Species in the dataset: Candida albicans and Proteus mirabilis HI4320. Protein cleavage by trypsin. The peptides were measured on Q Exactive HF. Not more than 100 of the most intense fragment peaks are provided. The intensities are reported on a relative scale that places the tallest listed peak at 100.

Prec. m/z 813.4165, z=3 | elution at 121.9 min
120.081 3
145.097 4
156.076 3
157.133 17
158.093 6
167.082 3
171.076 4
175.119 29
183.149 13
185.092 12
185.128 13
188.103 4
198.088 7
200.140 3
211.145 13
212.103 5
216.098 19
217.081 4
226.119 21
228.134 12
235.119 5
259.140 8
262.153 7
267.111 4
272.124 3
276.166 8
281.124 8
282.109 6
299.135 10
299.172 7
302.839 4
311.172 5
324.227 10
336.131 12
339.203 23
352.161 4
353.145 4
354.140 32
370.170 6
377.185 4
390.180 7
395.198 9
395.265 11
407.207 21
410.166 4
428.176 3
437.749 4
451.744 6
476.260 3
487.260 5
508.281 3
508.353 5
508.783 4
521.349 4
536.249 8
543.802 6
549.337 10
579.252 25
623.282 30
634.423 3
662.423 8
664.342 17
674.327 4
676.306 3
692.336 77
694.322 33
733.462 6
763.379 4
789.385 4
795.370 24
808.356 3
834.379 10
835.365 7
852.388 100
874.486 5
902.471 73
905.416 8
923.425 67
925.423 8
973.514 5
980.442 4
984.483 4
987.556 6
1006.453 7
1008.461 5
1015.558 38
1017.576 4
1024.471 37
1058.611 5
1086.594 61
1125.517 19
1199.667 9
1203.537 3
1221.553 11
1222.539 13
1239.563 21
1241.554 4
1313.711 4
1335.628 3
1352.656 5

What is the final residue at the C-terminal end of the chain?
Arginine [R].

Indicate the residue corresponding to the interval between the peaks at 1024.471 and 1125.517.
Between the peaks lies a gap of 101.046, matching threonine (T), for which the residue mass is 101.048.

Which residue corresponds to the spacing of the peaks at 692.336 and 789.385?
The two peaks differ by 97.049; this matches proline (P), residue mass 97.053.

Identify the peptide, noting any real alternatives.
- SEHPQLPLIAINTTAGTASEMTR [99%]

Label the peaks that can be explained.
[(157.133, "internal IA-CO"), (158.093, "y_1-NH3"), (175.119, "y_1"), (183.149, "internal LP-CO"), (185.128, "internal IA"), (188.103, "internal NT-CO"), (198.088, "internal NT-H2O"), (200.140, "internal IN-CO"), (211.145, "internal LP"), (216.098, "internal NT"), (217.081, "b_2"), (226.119, "internal PQ"), (228.134, "internal IN"), (235.119, "internal HP"), (259.140, "y_2-NH3"), (267.111, "internal EH"), (276.166, "y_2"), (281.124, "b_5-H2O(2+)"), (299.172, "internal AIN"), (324.227, "internal LPL"), (336.131, "b_3-H2O"), (339.203, "internal PQL"), (354.140, "b_3"), (390.180, "y_3-NH3"), (395.198, "b_7(2+)"), (395.265, "internal PLIA"), (407.207, "y_3"), (451.744, "b_8(2+)"), (476.260, "internal HPQL"), (508.281, "b_9(2+)"), (508.353, "internal PLIAI"), (508.783, "b_9(2+) isotope"), (536.249, "y_4"), (543.802, "b_10(2+)"), (549.337, "internal PQLPL"), (579.252, "b_5"), (623.282, "y_5"), (662.423, "internal PQLPLI"), (664.342, "a_6"), (674.327, "b_6-H2O"), (676.306, "y_6-H2O"), (692.336, "b_6"), (694.322, "y_6"), (789.385, "b_7"), (795.370, "y_7"), (834.379, "y_8-H2O"), (835.365, "y_8-NH3"), (852.388, "y_8"), (902.471, "b_8"), (905.416, "y_9-H2O"), (923.425, "y_9"), (987.556, "a_9"), (1006.453, "y_10-H2O"), (1015.558, "b_9"), (1024.471, "y_10"), (1086.594, "b_10"), (1125.517, "y_11"), (1199.667, "b_11"), (1221.553, "y_12-H2O"), (1222.539, "y_12-NH3"), (1239.563, "y_12"), (1313.711, "b_12"), (1335.628, "y_13-NH3"), (1352.656, "y_13")]

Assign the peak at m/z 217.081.
That's b_2 at m/z 217.081, in other words the first 2 residues (SE), charge 1+.